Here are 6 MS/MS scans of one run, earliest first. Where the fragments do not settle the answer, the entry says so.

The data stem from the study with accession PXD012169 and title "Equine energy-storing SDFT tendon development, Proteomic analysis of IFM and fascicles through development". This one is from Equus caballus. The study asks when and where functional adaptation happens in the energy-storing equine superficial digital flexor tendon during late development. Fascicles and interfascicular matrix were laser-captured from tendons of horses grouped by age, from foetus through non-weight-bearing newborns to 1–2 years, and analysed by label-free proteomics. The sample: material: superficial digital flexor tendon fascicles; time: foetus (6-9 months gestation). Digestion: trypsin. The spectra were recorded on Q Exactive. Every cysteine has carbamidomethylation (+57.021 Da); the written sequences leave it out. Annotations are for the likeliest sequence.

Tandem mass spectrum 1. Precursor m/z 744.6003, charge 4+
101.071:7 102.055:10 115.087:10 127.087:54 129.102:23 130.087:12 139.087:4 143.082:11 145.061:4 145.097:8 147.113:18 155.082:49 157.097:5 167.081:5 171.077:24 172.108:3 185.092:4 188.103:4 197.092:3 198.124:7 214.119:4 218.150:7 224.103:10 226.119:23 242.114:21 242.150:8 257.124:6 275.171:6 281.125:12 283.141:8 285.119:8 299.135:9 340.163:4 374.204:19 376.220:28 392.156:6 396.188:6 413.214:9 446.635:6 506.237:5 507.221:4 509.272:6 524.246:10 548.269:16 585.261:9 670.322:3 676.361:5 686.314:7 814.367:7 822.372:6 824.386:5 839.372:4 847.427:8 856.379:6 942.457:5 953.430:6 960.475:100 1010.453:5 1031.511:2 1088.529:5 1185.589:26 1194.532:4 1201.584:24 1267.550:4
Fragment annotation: 101.071 Imm-Q, 102.055 Imm-E, 127.087 a2, 129.102 y1-H2O, 130.087 y1-NH3, 143.082 int GP[Oxidation]-CO, 145.061 int SG, 147.113 y1, 155.082 b2, 157.097 int PS-CO, 167.081 int PS-H2O, 171.077 int GP[Oxidation], 185.092 int PS, 198.124 int PQ-CO, 214.119 a3, 218.150 y2, 224.103 b3-H2O, 226.119 int PQ, 242.114 b3, 275.171 y3, 281.125 b4-H2O, 283.141 int GPQ, 285.119 int P[Oxidation]GN, 299.135 b4, 340.163 int GPQG, 376.220 y4, 396.188 b5, 413.214 int P[Oxidation]GNK, 506.237 b6-H2O, 507.221 b6-NH3, 509.272 int P[Oxidation]P[Oxidation]GPK, 524.246 b6, 548.269 y6, 585.261 int P[Oxidation]GNKGD, 676.361 y7, 822.372 b10, 847.427 y9, 942.457 y10-H2O, 960.475 y10, 1031.511 y11, 1088.529 y12, 1201.584 y13
Peptide matches: {"GPSGPQGPSGP[Oxidation]P[Oxidation]GPKGNSGEP[Oxidation]GAP[Oxidation]GNKGDTGAK": "30%", "GPSGPQGPSGPP[Oxidation]GP[Oxidation]KGNSGEP[Oxidation]GAP[Oxidation]GNKGDTGAK": "30%"}
These differ only in where the modification sits.

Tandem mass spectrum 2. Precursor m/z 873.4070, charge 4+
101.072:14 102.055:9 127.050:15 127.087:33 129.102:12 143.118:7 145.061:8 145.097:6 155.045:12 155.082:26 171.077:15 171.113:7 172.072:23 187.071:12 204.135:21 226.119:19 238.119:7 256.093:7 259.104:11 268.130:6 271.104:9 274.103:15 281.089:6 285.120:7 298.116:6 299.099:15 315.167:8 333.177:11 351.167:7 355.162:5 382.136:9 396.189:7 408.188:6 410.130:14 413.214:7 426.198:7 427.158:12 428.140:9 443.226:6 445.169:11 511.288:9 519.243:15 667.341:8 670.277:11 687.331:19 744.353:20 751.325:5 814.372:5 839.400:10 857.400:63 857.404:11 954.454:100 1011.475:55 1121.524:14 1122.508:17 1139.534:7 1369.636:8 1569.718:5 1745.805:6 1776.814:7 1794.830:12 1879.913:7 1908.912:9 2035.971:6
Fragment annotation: -
Peptide matches: no reliable match

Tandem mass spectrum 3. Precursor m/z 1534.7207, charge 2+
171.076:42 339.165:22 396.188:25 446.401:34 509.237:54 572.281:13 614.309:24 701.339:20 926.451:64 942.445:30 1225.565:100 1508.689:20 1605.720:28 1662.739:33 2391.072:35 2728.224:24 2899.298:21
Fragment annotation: 171.076 int P[Oxidation]G, 339.165 int PP[Oxidation]GA, 396.188 int P[Oxidation]GPQ, 509.237 int P[Oxidation]GPP[Oxidation]GA, 614.309 y6, 701.339 y7, 926.451 y10, 1225.565 y13, 1508.689 y16, 1605.720 y17, 1662.739 y18, 2728.224 y29
Peptide matches: {"GLP[Oxidation]GPP[Oxidation]GAP[Oxidation]GPQGFQGPPGEP[Oxidation]GEPGASGPMGPR": "30%"}

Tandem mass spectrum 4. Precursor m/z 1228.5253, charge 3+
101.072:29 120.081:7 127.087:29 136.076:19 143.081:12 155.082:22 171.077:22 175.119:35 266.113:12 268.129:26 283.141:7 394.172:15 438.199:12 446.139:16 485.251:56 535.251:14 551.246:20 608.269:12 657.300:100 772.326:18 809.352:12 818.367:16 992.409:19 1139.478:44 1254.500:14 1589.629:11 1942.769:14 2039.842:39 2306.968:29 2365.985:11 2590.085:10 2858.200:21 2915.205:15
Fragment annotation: 101.072 Imm-Q, 120.081 Imm-F, 127.087 int GP-CO, 136.076 Imm-Y, 143.081 int P[Oxidation]G-CO, 155.082 int GP, 171.077 int P[Oxidation]G, 175.119 y1, 268.129 int GPP[Oxidation], 283.141 int QGP, 438.199 int P[Oxidation]GP[Oxidation]PG, 485.251 y3, 535.251 int P[Oxidation]GP[Oxidation]PGP, 551.246 int PP[Oxidation]GP[Oxidation]P[Oxidation]G, 657.300 y5, 772.326 y6, 809.352 b10-H2O, 992.409 y8, 1139.478 y9, 1254.500 y10, 2039.842 y19, 2306.968 y22, 2590.085 y25
Peptide matches: {"GSQGSQGPAGPP[Oxidation]GP[Oxidation]P[Oxidation]GP[Oxidation]PGPP[Oxidation]GPSGGGYDFGYDGDFYR": "25%", "GSQGSQGPAGPPGP[Oxidation]P[Oxidation]GP[Oxidation]P[Oxidation]GPP[Oxidation]GPSGGGYDFGYDGDFYR": "5%"}
These differ only in where the modification sits.

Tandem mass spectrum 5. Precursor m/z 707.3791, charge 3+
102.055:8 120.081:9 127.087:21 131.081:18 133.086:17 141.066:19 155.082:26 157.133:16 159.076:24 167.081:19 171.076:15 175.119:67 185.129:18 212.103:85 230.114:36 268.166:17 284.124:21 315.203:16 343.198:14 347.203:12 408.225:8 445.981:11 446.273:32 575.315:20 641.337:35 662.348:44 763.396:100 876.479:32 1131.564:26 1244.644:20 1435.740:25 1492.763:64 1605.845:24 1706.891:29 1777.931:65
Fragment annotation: 102.055 Imm-E, 127.087 int GP-CO, 131.081 a2, 141.066 b2-H2O, 155.082 int GP, 157.133 int AL-CO, 159.076 b2, 175.119 y1, 185.129 int AL, 212.103 b3-H2O, 230.114 b3, 268.166 int IGP, 315.203 a4, 343.198 b4, 347.203 y3, 446.273 y4, 575.315 y5, 662.348 y6, 763.396 y7, 876.479 y8, 1131.564 b12, 1244.644 b13, 1435.740 y13, 1492.763 y14, 1605.845 y15, 1706.891 y16, 1777.931 y17
Peptide matches: {"ASALATIGPPTELITSEVTAR, carrying a sodium ion in place of a proton (+21.982 Da) at an undetermined site": "90%"}

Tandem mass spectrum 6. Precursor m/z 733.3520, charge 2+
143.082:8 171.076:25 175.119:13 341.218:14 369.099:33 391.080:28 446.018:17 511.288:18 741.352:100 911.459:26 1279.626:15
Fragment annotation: -
Peptide matches: unknown